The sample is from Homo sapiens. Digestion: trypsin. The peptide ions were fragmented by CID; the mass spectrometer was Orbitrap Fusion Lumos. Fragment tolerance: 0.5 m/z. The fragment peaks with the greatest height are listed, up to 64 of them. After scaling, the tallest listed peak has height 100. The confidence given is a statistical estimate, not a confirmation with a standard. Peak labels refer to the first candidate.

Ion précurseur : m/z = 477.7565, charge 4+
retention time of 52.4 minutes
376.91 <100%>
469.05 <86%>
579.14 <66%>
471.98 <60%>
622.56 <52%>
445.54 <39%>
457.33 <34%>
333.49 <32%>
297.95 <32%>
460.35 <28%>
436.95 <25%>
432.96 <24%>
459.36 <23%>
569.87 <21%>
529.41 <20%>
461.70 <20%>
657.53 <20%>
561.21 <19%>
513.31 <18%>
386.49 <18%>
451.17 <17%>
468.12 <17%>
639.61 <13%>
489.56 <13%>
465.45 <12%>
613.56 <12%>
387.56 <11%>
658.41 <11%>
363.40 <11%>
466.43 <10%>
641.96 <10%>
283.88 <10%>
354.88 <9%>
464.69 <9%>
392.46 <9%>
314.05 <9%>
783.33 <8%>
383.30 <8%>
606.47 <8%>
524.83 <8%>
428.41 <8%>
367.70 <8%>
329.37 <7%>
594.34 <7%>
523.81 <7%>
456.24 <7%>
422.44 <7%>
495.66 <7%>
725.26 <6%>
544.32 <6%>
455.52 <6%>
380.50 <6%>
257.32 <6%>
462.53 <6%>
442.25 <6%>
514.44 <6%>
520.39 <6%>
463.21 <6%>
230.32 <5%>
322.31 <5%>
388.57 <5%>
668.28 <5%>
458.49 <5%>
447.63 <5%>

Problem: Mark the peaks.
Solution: {"579.14": "y11++", "386.49": "y11+++", "622.56": "y12++ +S", "329.37": "b1+ +[TMT6plex]-V", "457.33": "b2+ +Q", "594.34": "b3+ +H", "297.95": "b3++", "333.49": "b4++ +A", "376.91": "b5++ +S", "489.56": "b8++ +PAG", "524.83": "b9++ +A", "606.47": "b10++ +Y", "641.96": "b11++ +A", "458.49": "b2+ M+1"}

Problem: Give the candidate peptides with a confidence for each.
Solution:
#1 [TMT6plex]-VQHASPAGAYAHTVNR (high)